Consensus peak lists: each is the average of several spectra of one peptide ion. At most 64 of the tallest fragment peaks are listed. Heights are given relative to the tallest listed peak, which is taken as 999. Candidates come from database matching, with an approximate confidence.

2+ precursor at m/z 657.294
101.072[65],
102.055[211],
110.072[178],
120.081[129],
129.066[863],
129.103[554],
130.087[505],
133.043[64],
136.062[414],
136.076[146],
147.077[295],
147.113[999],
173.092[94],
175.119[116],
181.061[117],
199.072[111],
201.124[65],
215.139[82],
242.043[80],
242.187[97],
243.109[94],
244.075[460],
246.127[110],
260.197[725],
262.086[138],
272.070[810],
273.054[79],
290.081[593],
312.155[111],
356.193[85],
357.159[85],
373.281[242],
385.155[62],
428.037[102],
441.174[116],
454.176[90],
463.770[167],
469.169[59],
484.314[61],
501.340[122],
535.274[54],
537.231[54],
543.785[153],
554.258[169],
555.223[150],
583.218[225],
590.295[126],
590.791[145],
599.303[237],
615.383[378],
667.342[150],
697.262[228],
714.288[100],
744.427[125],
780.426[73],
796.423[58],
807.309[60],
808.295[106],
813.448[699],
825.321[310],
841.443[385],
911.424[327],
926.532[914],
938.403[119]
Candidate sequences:
1) EC(cam)IS(ph)ENQILK (confidence 99%)
Theoretical neutral mass: 1312.5734 Da | Share of listed intensity explained: 55% | Bond coverage: 8 of 9 | Source protein: Anaerobic glycerol-3-phosphate dehydrogenase subunit A (glpA, P0A9C0) | Protein positions: 70-79 | Species: Escherichia coli | Order taken from the database: E1-C2
What each peak is: y1 147.113, y8-H3PO4 926.532, b2-H2O 272.070, y2 260.197, y7-H3PO4 813.448, b2 290.081, y1-H2O 129.103, y1-NH3 130.087, y5 615.383, y7 911.424, y3 373.281, a1 102.055, y8-H3PO4^2 463.770, y9-H3PO4^2 543.785, a2 262.086, y6 744.427, y4 501.340, y2-H2O 242.187, NQ internal 243.109, NQI internal 356.193, immonium Q 101.072, immonium C(cam) 133.043, b3-H2O 385.155, y4-NH3 484.314

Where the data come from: Sample organism: Escherichia coli. The technique used to fragment the peptides was HCD.